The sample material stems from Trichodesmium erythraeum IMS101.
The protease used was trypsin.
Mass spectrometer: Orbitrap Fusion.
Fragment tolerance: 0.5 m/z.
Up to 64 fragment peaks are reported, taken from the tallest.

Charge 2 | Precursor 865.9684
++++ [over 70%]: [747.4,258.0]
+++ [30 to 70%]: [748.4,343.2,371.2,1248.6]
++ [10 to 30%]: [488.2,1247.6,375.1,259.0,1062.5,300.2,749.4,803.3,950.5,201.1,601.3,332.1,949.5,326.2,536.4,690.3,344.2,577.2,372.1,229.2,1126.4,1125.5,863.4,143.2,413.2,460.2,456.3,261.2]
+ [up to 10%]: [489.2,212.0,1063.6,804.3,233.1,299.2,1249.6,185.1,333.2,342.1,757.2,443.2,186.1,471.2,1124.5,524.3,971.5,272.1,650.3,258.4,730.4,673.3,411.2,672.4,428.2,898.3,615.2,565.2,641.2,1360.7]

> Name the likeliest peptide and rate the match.
AADLIGQLSDPNYLLK (confident, 99%)

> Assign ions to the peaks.
  536.4 y4
  650.3 y5
  747.4 y6
  949.5 y8
  1062.5 y9
  1247.6 y11
  1360.7 y12
  143.2 b2
  258.0 b3
  371.2 b4
  730.4 y6-NH3
  615.2 y11-H2O++
  343.2 a4
  456.3 a5
  641.2 a7
  372.1 b4 isotope
  748.4 y6 isotope
  1063.6 y9 isotope

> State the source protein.
Metal-dependent phosphohydrolase (Tery_2317, Q112N4), residues 190 to 205.

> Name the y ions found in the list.
y4, y5, y6, y8, y9, y11 and y12.

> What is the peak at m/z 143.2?
What appears at m/z 143.2 is b2, namely the first 2 residues (AA), charge 1+.